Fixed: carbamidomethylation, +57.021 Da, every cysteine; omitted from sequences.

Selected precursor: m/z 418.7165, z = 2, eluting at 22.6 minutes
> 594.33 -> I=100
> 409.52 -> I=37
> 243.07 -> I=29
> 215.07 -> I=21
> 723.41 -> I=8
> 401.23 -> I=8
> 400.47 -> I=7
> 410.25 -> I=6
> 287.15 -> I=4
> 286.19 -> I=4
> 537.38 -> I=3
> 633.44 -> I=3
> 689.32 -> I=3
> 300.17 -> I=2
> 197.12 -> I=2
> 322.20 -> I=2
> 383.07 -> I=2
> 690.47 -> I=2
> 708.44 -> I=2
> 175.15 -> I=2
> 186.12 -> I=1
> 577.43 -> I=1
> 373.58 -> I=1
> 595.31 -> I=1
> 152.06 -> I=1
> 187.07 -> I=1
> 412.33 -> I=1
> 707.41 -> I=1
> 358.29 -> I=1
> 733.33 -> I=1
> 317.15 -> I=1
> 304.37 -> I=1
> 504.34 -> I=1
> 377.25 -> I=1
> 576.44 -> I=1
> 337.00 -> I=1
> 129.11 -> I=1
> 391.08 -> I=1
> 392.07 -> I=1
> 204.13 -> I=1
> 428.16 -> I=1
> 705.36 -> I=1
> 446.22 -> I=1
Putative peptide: LEGQSFR (prob. 0.99)
Theoretical neutral mass: 835.4188 Da
Source protein: Inosose dehydratase (iolE, P42416)
Protein's organism: Bacillus subtilis
Neutral mass: 835.418 Da
Stretches of unproven order: Q4-R7
Fragment annotation:
215.07  a2
243.07  b2
300.17  b3
409.52  parent-H2O 2+
537.38  y4
594.33  y5
595.31  y5 isotope
723.41  y6

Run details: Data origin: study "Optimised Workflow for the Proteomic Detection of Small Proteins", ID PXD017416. The sample was taken from Bacillus subtilis subsp. subtilis str. 168. Sample details: strain: 168 trp+; material: cells; extract: trypsin digest; method: LTQ Orbitrap Elite, CID. The peptides come from proteins digested with trypsin. The fragments were produced by CID. Fragment tolerance: 0.5 m/z.